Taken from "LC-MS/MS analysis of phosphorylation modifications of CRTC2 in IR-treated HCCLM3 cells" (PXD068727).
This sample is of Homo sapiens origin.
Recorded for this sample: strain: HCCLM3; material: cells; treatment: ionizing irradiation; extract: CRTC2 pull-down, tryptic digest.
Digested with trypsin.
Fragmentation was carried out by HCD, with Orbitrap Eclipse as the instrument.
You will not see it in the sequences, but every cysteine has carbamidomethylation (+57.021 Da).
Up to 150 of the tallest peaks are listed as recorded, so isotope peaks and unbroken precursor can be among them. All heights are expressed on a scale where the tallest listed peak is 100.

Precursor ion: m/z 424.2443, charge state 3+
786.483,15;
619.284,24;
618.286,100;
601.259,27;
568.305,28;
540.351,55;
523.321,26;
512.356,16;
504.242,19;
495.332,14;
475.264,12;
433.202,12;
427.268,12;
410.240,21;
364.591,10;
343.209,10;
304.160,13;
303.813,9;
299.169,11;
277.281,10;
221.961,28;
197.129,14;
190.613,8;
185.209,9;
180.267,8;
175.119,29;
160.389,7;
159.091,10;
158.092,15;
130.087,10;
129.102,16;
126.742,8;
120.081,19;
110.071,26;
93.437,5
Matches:
1. KLANLINAEER: secure, 99%
PTMs: none
Cleavages seen: 7 of 10
Taxon: Homo sapiens
Observed mass: 1269.711 Da
Order taken from the database: K1-N4
Peak identities:
- 158.092: y1-NH3
- 175.119: y1
- 299.169: internal LAN
- 304.160: y2
- 410.240: b4-NH3
- 427.268: b4
- 433.202: y3
- 504.242: y4
- 512.356: a5
- 523.321: b5-NH3
- 540.351: b5
- 601.259: y5-NH3
- 618.286: y5
- 619.284: y5 M+1